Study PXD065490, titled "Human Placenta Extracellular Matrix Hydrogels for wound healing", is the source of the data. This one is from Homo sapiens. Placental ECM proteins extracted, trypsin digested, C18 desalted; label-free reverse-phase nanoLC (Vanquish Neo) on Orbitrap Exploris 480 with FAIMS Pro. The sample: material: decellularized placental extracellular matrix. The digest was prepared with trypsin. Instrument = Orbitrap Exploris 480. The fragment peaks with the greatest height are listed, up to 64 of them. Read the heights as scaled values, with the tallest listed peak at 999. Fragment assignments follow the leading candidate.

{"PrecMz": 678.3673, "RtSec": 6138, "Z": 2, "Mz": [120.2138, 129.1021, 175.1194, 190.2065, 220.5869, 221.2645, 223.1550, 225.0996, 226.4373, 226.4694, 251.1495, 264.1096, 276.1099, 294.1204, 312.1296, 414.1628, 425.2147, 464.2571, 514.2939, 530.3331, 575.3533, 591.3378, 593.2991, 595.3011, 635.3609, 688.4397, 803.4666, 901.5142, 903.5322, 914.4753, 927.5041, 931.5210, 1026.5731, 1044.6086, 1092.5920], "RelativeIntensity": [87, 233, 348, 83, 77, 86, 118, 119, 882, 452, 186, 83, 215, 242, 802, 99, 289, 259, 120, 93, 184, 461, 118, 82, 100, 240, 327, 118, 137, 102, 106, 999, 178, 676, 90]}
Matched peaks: 175.1194 -> y1 | 223.1550 -> internal HL-CO | 225.0996 -> internal SH | 251.1495 -> internal HL | 294.1204 -> b3-H2O | 312.1296 -> b3 | 425.2147 -> b4 | 514.2939 -> y9-NH3^2+ | 575.3533 -> y5 | 591.3378 -> y10^2+ | 688.4397 -> y6 | 803.4666 -> y7 | 931.5210 -> y8 | 1044.6086 -> y9
Assignment: SSHLQDLSTIVR 99%
Theoretical neutral mass: 1354.7205 Da | Precursor error: -0.3 ppm | Bonds covered: 7 of 11 | Protein's organism: Homo sapiens | Observed mass: 1354.720 Da | Specificity: one end was not made by the enzyme